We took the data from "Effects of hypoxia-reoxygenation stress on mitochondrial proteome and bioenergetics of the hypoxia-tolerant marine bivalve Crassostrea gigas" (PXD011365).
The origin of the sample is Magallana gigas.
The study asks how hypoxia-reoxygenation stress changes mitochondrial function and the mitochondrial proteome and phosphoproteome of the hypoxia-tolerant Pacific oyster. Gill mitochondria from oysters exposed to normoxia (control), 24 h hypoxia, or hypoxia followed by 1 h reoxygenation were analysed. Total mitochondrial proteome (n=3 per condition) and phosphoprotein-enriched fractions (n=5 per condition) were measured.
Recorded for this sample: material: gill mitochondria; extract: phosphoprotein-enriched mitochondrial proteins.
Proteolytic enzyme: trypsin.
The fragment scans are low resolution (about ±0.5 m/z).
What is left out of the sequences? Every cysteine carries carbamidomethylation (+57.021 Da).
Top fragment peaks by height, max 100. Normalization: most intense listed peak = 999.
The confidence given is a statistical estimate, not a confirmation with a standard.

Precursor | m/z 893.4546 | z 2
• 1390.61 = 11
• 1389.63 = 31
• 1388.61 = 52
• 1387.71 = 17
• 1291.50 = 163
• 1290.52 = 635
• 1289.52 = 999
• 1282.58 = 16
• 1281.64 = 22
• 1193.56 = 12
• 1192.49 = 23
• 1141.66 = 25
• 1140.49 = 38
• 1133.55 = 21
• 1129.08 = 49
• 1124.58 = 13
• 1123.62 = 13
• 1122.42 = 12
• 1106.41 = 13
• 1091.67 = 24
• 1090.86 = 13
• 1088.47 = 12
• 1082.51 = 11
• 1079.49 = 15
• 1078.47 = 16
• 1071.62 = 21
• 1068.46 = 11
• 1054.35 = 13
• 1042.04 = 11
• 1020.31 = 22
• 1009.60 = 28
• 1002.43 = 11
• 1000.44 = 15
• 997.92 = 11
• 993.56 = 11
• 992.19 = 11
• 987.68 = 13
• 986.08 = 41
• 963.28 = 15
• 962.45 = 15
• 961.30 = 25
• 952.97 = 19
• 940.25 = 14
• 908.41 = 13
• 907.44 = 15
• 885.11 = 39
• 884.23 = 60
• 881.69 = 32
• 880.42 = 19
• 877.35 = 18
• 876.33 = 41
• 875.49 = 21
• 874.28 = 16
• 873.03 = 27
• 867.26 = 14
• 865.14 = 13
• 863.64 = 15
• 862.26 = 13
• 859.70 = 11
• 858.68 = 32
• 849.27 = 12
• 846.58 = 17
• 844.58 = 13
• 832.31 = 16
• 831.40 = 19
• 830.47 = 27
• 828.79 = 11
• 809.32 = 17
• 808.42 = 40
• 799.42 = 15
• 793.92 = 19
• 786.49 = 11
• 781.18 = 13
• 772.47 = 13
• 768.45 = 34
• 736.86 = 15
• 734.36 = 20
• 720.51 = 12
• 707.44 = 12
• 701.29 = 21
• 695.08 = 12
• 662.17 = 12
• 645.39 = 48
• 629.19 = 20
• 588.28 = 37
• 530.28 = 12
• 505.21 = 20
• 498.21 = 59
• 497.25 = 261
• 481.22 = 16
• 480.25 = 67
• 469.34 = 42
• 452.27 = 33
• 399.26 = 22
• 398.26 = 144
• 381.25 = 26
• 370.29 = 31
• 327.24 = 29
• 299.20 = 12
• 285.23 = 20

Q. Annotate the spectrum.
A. a4 = 370.29, b4-NH3 = 381.25, b4 = 398.26, b4 isotope = 399.26, a5 = 469.34, b5-NH3 = 480.25, b5-NH3 isotope = 481.22, b5 = 497.25, b5 isotope = 498.21, y5 = 505.21, y12²⁺ = 645.39, y15²⁺ = 808.42, y9 = 1020.31, a11 = 1140.49, y11 = 1192.49, y11 isotope = 1193.56, b12 = 1281.64, b12 isotope = 1282.58, y12 = 1289.52, y12 isotope = 1290.52, y13 = 1388.61, y13 isotope = 1389.63

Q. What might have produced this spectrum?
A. AVNLVPGDICEISVGDK (very high, 99%)

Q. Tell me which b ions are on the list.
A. b4, b5 and b12.

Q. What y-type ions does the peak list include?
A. y5, y9, y11, y12, y13 and y15.

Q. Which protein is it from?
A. Calcium-transporting ATPase (A0A8W8KGA5), residues 142 to 158 (not unique: other genes encoding it, 3).